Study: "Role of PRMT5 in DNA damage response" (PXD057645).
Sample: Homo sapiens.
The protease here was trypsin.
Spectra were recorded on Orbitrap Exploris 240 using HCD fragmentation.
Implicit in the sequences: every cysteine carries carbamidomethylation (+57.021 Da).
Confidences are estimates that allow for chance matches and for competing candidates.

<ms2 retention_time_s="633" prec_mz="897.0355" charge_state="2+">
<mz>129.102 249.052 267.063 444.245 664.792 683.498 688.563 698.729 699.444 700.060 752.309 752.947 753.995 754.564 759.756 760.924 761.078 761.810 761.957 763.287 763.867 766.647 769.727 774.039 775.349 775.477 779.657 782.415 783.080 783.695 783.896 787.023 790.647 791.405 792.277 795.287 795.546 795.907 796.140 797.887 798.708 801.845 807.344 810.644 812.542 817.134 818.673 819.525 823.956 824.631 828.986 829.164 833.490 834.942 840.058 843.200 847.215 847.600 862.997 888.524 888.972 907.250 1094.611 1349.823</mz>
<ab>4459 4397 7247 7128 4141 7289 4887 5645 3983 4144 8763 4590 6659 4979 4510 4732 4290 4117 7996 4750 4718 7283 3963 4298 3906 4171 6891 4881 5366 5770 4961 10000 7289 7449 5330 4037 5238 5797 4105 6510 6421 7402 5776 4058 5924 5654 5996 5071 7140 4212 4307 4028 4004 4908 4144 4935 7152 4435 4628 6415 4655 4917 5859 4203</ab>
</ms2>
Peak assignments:
m/z 761.96: y14 2+
m/z 444.25: y4
m/z 888.52: precursor-NH3 2+
m/z 1094.61: y10
m/z 752.95: y14-H2O 2+
m/z 129.10: y1-H2O
m/z 1349.82: b13
m/z 699.44: b7
Putative peptide: KAAATKKPAPEKKPAEK
Assignment confidence: 60%